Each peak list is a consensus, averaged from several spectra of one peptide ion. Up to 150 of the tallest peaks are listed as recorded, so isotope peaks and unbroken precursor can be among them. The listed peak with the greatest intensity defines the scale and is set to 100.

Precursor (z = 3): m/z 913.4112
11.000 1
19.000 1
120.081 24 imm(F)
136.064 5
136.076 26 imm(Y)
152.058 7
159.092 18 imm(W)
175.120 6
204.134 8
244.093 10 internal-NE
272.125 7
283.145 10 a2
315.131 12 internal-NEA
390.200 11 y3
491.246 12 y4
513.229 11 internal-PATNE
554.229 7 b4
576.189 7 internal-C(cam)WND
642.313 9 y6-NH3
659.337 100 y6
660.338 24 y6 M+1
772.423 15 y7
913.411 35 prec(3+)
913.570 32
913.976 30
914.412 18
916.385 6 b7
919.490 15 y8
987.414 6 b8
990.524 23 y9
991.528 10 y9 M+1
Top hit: YFNEAYQASC(cam)WNDVAFIPATNEK [probable]
Formula: C124H172N30O39S
Theoretical neutral mass: 2737.2119 Da
Explained intensity: 78%
Bonds covered: 9 of 22
Order taken from the database: Y1-E4, A5-Q7, S9-V14, P18-A19, N21-K23

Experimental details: The biological material was derived from Escherichia coli. The fragments were produced by HCD.